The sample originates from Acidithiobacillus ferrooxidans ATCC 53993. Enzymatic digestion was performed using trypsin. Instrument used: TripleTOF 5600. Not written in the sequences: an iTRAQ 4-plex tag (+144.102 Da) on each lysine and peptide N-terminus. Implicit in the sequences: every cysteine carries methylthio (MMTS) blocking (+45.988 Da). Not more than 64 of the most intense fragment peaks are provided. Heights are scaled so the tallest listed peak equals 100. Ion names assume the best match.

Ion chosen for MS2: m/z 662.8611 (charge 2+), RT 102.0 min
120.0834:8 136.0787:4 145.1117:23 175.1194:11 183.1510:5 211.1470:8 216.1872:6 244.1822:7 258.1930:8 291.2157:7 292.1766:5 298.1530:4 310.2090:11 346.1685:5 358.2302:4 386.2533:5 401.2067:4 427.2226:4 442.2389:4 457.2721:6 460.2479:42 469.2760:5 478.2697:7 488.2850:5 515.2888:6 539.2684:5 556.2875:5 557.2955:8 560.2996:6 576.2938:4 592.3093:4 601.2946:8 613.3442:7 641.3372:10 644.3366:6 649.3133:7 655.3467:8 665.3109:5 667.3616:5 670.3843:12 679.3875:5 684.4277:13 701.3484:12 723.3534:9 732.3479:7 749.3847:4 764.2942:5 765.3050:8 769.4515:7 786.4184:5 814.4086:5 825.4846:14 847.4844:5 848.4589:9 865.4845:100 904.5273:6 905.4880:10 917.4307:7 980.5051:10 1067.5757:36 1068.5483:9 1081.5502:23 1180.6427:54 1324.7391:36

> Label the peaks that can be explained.
175.1194 y1 +R, 556.2875 y4 +FYA, 655.3467 y5 +V, 865.4845 y7 +PL, 980.5051 y8 +D, 1081.5502 y9 +T, 244.1822 b1 +V, 460.2479 b3 +TD, 557.2955 b4 +P, 670.3843 b5 +L, 769.4515 b6 +V, 539.2684 y4-NH3, 848.4589 y7-NH3, 442.2389 b3-H2O, 310.2090 internal PLV, 120.0834 imm(F)

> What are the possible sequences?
{"VTDPLVFYAR": "99%"}